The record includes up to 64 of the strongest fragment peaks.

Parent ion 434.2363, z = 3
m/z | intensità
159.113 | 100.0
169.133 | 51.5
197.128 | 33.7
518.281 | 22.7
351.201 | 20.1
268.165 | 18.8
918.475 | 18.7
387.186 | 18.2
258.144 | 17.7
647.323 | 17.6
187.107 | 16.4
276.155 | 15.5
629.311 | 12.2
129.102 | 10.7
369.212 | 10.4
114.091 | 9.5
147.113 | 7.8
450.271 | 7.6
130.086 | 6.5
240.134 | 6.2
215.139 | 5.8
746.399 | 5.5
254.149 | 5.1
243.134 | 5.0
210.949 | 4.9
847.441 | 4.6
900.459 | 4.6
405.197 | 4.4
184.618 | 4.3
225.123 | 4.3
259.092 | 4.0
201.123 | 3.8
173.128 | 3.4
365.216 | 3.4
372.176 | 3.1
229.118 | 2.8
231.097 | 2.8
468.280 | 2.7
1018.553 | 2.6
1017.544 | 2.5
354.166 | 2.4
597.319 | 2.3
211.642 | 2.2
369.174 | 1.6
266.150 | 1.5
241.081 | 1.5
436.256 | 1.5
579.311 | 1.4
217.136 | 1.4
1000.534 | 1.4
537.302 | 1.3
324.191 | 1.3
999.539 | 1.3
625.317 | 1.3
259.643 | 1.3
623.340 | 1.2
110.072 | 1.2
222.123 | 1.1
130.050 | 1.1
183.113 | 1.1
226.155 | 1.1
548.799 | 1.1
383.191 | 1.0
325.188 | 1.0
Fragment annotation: 147.113 y1 +K; 276.155 y2 +E; 405.197 y3 +E; 518.281 y4 +L; 259.643 y4^2; 647.323 y5 +E; 847.441 y7 +TV; 918.475 y8 +A; 1017.544 y9 +V; 187.107 b2 +SV; 129.102 y1-H2O; 130.086 y1-NH3; 258.144 y2-H2O; 387.186 y3-H2O; 629.311 y5-H2O; 900.459 y8-H2O; 999.539 y9-H2O; 548.799 y10-H2O^2; 266.150 b3-H2O; 365.216 b4-H2O; 436.256 b5-H2O; 537.302 b6-H2O; 159.113 a2; 169.133 internal VP-CO; 173.128 internal TV-CO; 183.113 internal TV-H2O; 197.128 internal VP; 201.123 internal TV; 215.139 internal EL-CO; 225.123 internal EL-H2O; 229.118 internal VE; 231.097 internal EE-CO; 241.081 internal EE-H2O; 243.134 internal EL; 259.092 internal EE; 268.165 internal PVA; 354.166 internal ELE-H2O; 369.212 internal PVAT; 372.176 internal ELE; 468.280 internal PVATV; 597.319 internal PVATVE; 1000.534 y9-H2O 13C; 1018.553 y9 13C
ID: SVPVATVELEEK
Estimated confidence: 99%
Modifications: none
Molecular formula: C57H97N13O21
Calculated monoisotopic mass: 1299.6922 Da
Error: -3.9 ppm
Matched intensity: 85%

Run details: The biological source of the sample is Homo sapiens. Protein digestion was performed with trypsin. Fragmentation by HCD.